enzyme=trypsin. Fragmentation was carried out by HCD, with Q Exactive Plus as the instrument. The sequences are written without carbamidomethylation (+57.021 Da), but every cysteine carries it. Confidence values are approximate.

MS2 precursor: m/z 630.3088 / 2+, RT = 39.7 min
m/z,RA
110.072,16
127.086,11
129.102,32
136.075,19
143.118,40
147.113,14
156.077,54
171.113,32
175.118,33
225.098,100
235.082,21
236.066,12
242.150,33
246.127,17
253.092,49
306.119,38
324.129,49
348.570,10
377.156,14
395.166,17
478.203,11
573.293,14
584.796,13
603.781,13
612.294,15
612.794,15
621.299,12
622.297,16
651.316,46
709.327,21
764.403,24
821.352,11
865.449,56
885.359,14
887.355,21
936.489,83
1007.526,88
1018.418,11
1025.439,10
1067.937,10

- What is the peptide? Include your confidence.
  N[+0.9840]HAATIASNGFR (confident)

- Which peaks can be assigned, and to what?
  imm H (110.072); y1 (175.118); a2 (225.098); b2-H2O (235.082); b2-NH3 (236.066); b2 (253.092); b3-H2O (306.119); b3 (324.129); b4-H2O (377.156); b4 (395.166); b5-H2O (478.203); precursor-H2O++ (621.299); y6 (651.316); y7 (764.403); y8 (865.449); y9 (936.489); y10 (1007.526)

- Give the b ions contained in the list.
  b2, b3 and b4.

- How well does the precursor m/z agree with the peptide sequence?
  Error -1.9 ppm vs. calculated m/z 630.3100.

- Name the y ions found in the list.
  y1, y6, y7, y8, y9 and y10.